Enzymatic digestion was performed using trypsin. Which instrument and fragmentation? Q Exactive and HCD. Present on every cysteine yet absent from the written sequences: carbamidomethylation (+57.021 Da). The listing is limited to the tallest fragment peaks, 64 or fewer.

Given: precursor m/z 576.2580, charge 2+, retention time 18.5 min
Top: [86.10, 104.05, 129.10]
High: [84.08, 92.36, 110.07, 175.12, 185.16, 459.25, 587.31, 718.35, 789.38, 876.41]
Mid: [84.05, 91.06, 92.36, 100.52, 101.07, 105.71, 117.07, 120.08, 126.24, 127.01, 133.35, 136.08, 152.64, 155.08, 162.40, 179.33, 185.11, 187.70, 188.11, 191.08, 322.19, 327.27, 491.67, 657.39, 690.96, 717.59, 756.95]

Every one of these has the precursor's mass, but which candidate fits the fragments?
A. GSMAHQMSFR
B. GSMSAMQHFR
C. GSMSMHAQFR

GSMSAMQHFR, option B.

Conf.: 0.99
Identified fragments:
- immonium Q-17, 84.05
- immonium Q, 101.07
- immonium M, 104.05
- immonium H, 110.07
- a(2), 117.07
- immonium F, 120.08
- y(1), 175.12
- y(2), 322.19
- y(3), 459.25
- y(4), 587.31
- y(5), 718.35
- y(6), 789.38
- y(7), 876.41